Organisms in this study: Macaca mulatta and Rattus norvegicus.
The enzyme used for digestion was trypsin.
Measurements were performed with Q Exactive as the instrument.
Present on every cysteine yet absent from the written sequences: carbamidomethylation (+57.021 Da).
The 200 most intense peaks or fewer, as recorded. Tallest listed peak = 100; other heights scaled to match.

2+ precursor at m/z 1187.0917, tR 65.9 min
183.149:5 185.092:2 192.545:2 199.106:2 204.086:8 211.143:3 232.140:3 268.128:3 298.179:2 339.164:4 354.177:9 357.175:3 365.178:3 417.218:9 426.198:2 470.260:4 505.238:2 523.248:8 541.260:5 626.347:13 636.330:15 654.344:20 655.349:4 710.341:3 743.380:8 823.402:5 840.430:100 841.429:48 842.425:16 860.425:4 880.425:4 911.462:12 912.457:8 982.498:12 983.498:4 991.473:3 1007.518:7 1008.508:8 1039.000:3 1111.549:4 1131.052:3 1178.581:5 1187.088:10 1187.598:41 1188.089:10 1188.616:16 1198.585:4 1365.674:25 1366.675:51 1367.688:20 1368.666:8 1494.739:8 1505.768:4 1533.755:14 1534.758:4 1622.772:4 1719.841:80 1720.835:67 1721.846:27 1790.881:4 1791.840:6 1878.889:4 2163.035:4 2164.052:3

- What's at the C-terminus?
  R, that is, arginine.

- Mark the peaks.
  840.430 y8, 1719.841 y17, 1720.835 y17 13C, 1366.675 y14, 841.429 y8 13C, 1721.846 y17 13C2, 1367.688 y14 13C, 654.344 b7, 842.425 y8 13C2, 636.330 b7-H2O, 1533.755 b16, 626.347 a7, 911.462 y9, 982.498 y10, 1187.088 p^2+, 417.218 y4, 354.177 internal-PQQ, 912.457 y9 13C, 1494.739 y15, 743.380 y7, 1007.518 b10, 541.260 internal-PSPTSA, 1178.581 p-NH3^2+, 183.149 a2, 823.402 y8-NH3, 655.349 b7 13C, 1534.758 b16 13C, 983.498 y10 13C, 860.425 y17^2+, 2163.035 y22, 1790.881 y18, 1622.772 y16, 1505.768 a16, 1198.585 y12, 1111.549 y11, 2164.052 y22 13C, 232.140 y2, 357.175 internal-PTSA, 211.143 b2, 199.106 internal-PT, 298.179 b3, 185.092 internal-PS

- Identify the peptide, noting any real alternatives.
  * LPSPTSAPQQPASQ[+0.9840]AAPPTQGQGR [99%]

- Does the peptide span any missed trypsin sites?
  None.